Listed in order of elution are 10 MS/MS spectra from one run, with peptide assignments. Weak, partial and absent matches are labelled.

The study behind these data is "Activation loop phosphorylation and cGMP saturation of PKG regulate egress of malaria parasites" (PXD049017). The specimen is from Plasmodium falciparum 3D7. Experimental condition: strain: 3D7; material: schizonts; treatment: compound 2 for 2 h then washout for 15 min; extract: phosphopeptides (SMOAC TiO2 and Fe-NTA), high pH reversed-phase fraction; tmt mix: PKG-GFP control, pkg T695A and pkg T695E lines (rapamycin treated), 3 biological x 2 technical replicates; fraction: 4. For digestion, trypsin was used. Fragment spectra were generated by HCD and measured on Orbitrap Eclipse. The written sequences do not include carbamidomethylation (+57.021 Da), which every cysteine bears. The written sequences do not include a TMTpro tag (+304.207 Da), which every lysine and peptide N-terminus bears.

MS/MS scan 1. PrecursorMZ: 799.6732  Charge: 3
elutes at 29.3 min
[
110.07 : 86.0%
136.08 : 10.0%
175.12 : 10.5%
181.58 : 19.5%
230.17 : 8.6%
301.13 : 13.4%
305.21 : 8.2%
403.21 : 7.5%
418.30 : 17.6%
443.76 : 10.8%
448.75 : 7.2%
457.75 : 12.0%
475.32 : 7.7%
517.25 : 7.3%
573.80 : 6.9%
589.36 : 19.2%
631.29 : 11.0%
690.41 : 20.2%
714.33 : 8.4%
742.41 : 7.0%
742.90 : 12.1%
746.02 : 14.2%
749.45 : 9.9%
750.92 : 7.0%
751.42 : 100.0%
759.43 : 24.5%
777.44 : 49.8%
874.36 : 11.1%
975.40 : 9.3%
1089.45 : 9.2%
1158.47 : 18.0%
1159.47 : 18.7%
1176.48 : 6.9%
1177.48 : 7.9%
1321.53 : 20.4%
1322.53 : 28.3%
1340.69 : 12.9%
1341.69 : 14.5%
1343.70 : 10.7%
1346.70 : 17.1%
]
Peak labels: 110.07 is immonium H; 136.08 is immonium Y; 175.12 is y1+; 301.13 is int HY; 305.21 is whole tag; 403.21 is y3+; 418.30 is b1+; 448.75 is b6-H2O++; 457.75 is b6++; 475.32 is b2+; 517.25 is y4+; 573.80 is b8-H3PO4++; 589.36 is b3+; 631.29 is y5+; 690.41 is b4+; 714.33 is y6-CH4SO+; 749.45 is a5+; 759.43 is b5-H2O+; 777.44 is b5+; 874.36 is y7-CH4SO+; 975.40 is y8-CH4SO+; 1089.45 is y9-CH4SO+
First choice: LGNTSHYS(ph)NTCM(ox)NNNNR, probable, 85%; else LGNTSHY(ph)SNTCM(ox)NNNNR, unlikely, 5%
The doubt is over which residue is modified.
Elemental formula: C85[13C]7H147N30[15N]2O37PS2; Precursor error: +0.8 ppm; Protein: Uncharacterized protein (PF3D7_0828300, Q8IBB4); Protein positions: 271-287

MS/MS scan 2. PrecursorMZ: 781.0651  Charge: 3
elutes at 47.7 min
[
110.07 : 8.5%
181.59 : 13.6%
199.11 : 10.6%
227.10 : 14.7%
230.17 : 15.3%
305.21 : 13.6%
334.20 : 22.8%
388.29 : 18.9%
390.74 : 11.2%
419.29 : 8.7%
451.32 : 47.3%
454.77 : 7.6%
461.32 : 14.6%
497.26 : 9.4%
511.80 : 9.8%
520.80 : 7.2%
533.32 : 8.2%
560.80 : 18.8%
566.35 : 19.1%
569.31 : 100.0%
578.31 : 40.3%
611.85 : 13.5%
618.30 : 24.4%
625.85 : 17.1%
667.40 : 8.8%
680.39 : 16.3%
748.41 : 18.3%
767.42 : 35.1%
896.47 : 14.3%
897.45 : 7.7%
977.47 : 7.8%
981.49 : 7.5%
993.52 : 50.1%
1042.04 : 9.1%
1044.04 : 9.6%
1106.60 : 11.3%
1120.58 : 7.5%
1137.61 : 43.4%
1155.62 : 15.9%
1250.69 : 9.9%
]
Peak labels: 110.07 is immonium H; 199.11 is int PE-CO; 227.10 is int PE; 305.21 is whole tag; 334.20 is b3-H3PO4++; 390.74 is b4-H3PO4++; 451.32 is y1+; 454.77 is b5-H3PO4++; 461.32 is b1+; 497.26 is y6++; 511.80 is b6-H3PO4++; 566.35 is y2+; 569.31 is b7-H3PO4++; 618.30 is b7++; 625.85 is b8-H3PO4++; 667.40 is b3-H3PO4+; 680.39 is y3+; 748.41 is parent-H3PO4+++; 767.42 is y4+; 896.47 is y5+; 993.52 is y6+; 1106.60 is y7+; 1137.61 is b7-H3PO4+; 1250.69 is b8-H3PO4+
First choice: RHS(ph)LQNDLPESNDK, confident, 99%
Elemental formula: C83[13C]14H160N25[15N]4O35P; Precursor error: +0.6 ppm; Protein: C2 domain-containing protein (PF3D7_0208100.1, O96168); Protein positions: 972-985

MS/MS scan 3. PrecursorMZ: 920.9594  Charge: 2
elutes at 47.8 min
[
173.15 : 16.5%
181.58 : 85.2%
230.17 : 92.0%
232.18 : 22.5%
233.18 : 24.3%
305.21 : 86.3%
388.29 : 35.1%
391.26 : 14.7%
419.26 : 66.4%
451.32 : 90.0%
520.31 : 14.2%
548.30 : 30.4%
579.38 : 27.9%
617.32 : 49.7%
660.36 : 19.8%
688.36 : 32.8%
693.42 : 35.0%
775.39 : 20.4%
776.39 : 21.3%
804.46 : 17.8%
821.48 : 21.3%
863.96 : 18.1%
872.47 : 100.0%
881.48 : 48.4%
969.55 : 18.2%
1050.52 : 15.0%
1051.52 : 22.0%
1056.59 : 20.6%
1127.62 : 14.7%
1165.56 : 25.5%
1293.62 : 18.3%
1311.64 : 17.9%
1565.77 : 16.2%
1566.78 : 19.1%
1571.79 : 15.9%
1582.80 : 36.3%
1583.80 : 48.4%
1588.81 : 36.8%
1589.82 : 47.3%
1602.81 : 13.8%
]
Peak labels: 305.21 is whole tag; 391.26 is a1+; 419.26 is b1+; 451.32 is y1+; 520.31 is a2+; 548.30 is b2+; 579.38 is y2+; 617.32 is b3-H3PO4+; 688.36 is b4-H3PO4+; 693.42 is y3+; 775.39 is b5-H3PO4+; 804.46 is y4-NH3+; 821.48 is y4+; 1050.52 is b7-H3PO4+; 1293.62 is y8+
First choice: NES(ph)ASFQNQK, likely, 80%; else NESAS(ph)FQNQK, unlikely, 15%
The doubt is over which residue is modified.
Protein: DEAD/DEAH box helicase, putative (PF3D7_1425400, Q8ILK9); Protein positions: 315-324

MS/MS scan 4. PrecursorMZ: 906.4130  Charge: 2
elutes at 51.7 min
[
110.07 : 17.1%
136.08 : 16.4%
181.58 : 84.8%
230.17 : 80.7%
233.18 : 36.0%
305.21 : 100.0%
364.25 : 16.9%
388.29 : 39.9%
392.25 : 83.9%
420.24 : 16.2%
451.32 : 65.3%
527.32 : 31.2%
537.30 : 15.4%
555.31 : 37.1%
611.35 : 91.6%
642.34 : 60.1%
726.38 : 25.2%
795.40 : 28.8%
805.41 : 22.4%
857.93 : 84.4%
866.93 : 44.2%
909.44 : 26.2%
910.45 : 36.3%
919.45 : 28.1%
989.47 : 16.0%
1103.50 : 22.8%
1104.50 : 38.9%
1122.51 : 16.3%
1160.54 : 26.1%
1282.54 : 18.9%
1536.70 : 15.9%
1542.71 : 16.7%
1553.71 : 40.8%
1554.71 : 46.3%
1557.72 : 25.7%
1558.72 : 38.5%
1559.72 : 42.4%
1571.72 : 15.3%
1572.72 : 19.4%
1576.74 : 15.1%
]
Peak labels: 136.08 is immonium Y; 305.21 is whole tag; 364.25 is a1+; 392.25 is b1+; 451.32 is y1+; 527.32 is a2+; 537.30 is b2-H2O+; 555.31 is b2+; 611.35 is y2+; 642.34 is b3+; 726.38 is y3+; 795.40 is y4-H3PO4+; 805.41 is b4+; 909.44 is y5-H3PO4+; 919.45 is b5+; 1103.50 is b7-H3PO4+
First choice: SYSYNS(ph)DCK, confident, 99%
Elemental formula: C62[13C]14H117N14[15N]4O28PS; Precursor error: +1.1 ppm; Protein: Uncharacterized protein (PF3D7_0930800, C0H577); Protein positions: 560-568

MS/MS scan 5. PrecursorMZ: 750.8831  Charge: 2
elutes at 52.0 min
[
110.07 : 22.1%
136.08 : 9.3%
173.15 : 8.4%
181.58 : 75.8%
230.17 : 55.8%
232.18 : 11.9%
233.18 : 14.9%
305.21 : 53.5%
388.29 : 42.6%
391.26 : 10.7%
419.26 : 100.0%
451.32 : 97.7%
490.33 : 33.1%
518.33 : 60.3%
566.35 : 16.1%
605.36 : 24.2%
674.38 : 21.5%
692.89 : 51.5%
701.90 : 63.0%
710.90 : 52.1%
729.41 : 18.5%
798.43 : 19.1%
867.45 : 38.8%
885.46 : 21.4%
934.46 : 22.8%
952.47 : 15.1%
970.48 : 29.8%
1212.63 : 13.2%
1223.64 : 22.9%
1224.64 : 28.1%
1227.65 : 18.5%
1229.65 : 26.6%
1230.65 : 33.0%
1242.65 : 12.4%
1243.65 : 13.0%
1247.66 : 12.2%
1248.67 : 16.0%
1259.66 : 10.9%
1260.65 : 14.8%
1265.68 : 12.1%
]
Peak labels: 136.08 is immonium Y; 305.21 is whole tag; 391.26 is a1+; 419.26 is b1+; 451.32 is y1+; 490.33 is a2+; 518.33 is b2+; 566.35 is y2+; 605.36 is b3+; 674.38 is b4-H3PO4+; 701.90 is parent-H3PO4++; 729.41 is y3+; 798.43 is y4-H3PO4+; 885.46 is y5-H3PO4+; 952.47 is b6-H3PO4+
First choice: NVSS(ph)YDK, confident, 99%
Elemental formula: C50[13C]14H104N11[15N]4O23P; Precursor error: -0.1 ppm; Protein: Peptidyl-prolyl cis-trans isomerase (PF3D7_1423200, Q8ILM0); Protein positions: 239-245

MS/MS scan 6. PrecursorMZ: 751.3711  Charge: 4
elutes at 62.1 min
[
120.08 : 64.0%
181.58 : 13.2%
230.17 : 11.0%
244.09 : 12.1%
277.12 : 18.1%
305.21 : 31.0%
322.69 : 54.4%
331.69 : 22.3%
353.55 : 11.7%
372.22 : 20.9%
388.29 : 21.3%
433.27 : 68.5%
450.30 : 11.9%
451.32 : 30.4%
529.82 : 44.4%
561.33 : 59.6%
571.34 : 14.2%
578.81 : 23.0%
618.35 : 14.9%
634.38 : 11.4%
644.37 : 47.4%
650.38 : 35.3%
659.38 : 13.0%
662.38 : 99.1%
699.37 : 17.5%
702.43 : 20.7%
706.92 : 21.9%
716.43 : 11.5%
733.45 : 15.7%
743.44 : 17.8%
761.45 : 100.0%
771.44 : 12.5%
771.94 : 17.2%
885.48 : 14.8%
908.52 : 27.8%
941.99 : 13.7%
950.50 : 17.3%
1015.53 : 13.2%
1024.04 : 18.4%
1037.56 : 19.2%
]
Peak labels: 120.08 is immonium F; 244.09 is int EN; 277.12 is int FE; 305.21 is whole tag; 433.27 is b1+; 451.32 is y1+; 529.82 is y6-H3PO4++; 561.33 is b2+; 578.81 is y6++; 634.38 is a3+; 644.37 is b3-H2O+; 662.38 is b3+; 699.37 is y9-H3PO4++; 733.45 is a4+; 743.44 is b4-H2O+; 761.45 is b4+; 908.52 is b5+; 1037.56 is b6+
First choice: QQTVFENNEISAT(ph)PRS(ph)ERK, probable, 85%; else QQTVFENNEIS(ph)ATPRS(ph)ERK, unlikely, 10%
The doubt is over which residue is modified.
Elemental formula: C109[13C]14H204N32[15N]4O46P2; Precursor error: -0.1 ppm; Protein: DNA helicase (PF3D7_1211700, Q8I5T4); Protein positions: 83-101

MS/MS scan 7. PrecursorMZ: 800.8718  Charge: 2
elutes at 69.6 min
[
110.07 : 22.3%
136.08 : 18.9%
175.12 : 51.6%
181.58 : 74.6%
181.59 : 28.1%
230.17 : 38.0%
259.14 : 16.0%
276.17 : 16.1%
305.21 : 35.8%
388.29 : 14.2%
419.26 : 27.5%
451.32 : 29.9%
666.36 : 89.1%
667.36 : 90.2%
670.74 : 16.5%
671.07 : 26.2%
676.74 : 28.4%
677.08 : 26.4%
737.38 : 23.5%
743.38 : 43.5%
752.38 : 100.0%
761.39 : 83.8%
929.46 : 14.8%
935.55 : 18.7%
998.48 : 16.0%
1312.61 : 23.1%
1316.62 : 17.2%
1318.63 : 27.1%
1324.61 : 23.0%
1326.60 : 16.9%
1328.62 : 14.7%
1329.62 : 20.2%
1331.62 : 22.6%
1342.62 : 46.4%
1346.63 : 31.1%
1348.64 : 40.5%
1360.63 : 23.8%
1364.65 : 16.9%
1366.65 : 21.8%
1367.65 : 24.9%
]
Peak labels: 136.08 is immonium Y; 175.12 is y1+; 259.14 is y2-NH3+; 276.17 is y2+; 305.21 is whole tag; 419.26 is b1+; 666.36 is y5+
First choice: NSS(ph)FDNIYTR, possible, 45%; else NS(ph)SFDNIYTR, possible, 40%
The doubt is over which residue is modified.
Protein: Metacaspase-2 (MCA2, Q8IL84); Protein positions: 284-293

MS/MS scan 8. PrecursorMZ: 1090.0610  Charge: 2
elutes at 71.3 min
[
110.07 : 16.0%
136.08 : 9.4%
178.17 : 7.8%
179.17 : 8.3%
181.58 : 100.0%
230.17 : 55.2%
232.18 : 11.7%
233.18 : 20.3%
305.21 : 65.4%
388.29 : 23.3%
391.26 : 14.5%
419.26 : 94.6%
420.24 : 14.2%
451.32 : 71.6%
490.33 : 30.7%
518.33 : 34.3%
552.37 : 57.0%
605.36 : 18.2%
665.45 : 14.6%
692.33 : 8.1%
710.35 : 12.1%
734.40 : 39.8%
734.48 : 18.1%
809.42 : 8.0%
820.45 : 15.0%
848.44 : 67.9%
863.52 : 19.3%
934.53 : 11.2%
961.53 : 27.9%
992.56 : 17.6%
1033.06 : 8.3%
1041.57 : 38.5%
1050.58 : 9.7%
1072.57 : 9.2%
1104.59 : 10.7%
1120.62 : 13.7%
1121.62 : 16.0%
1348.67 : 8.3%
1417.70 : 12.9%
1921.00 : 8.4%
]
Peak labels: 305.21 is whole tag; 391.26 is a1+; 419.26 is b1+; 451.32 is y1+; 490.33 is a2+; 518.33 is b2+; 552.37 is y2+; 605.36 is b3+; 665.45 is y3+; 734.40 is b4+; 734.48 is y4-H3PO4+; 820.45 is a5+; 848.44 is b5+; 863.52 is y5-H3PO4+; 961.53 is b6+; 992.56 is y6-H3PO4+; 1072.57 is b7-NH3+; 1120.62 is y7-H3PO4+; 1121.62 is y7-H3PO4+ M+1
First choice: NVSENIQEES(ph)ITK, confident, 99%
Elemental formula: C77[13C]14H154N19[15N]4O35P; Precursor error: +0.4 ppm; Protein: Uncharacterized protein (PF3D7_1366300, A0A5K1K933); Protein positions: 406-418

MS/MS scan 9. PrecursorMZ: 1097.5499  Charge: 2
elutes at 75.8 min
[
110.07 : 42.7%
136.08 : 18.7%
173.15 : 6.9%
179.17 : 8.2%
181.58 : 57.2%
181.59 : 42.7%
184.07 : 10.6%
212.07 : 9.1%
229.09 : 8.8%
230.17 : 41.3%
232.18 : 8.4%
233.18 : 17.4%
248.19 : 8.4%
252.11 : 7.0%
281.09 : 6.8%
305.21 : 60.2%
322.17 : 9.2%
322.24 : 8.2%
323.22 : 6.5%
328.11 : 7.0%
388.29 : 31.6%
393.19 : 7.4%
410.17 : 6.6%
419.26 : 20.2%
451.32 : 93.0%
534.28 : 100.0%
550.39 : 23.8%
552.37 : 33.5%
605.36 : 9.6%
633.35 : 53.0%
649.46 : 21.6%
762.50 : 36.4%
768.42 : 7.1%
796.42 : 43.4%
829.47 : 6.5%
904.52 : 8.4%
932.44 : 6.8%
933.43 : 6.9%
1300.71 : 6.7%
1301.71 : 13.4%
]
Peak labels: 136.08 is immonium Y; 305.21 is whole tag; 419.26 is b1+; 451.32 is y1+; 534.28 is b2+; 552.37 is y2+; 605.36 is a3+; 633.35 is b3+; 762.50 is y4+; 768.42 is a4+; 796.42 is b4+; 1300.71 is y9-H3PO4+
First choice: NDVYPNS(ph)EEPITK, confident, 99%
Elemental formula: C81[13C]14H151N18[15N]4O34P; Precursor error: +0.0 ppm; Protein: Uncharacterized protein (PF3D7_1019100, Q8IJL1); Protein positions: 1656-1668

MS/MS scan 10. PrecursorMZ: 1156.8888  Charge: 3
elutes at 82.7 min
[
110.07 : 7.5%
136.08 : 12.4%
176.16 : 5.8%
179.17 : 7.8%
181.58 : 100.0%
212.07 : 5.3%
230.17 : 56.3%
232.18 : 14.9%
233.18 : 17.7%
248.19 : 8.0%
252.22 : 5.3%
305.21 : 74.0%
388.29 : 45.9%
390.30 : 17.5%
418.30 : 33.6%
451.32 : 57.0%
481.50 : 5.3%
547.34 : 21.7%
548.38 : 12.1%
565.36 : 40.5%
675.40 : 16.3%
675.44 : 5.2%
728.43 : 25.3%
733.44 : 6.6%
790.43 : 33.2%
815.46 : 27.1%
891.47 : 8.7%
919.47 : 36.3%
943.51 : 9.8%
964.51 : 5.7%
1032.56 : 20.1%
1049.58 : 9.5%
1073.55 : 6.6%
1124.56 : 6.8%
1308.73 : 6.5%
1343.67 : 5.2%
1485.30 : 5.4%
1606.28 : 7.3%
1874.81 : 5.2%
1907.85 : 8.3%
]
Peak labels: 136.08 is immonium Y; 305.21 is whole tag; 390.30 is a1+; 418.30 is b1+; 451.32 is y1+; 547.34 is b2+; 565.36 is y2+; 675.40 is b3+; 675.44 is int ELK; 728.43 is y3+; 790.43 is b4+; 815.46 is y4+; 891.47 is a5+; 919.47 is b5+; 943.51 is y5+; 1032.56 is b6+
First choice: LEQDELKYS(ph)DDENEEQSYNK, likely, 70%; else LEQDELKY(ph)SDDENEEQSYNK, unlikely, 15%; else LEQDEIKY(ph)SDDENEEQSYNK, unlikely, 10%
Protein: U4/U6.U5 tri-snRNP-associated protein 1, putative (PF3D7_0323700, O97303); Protein positions: 108-127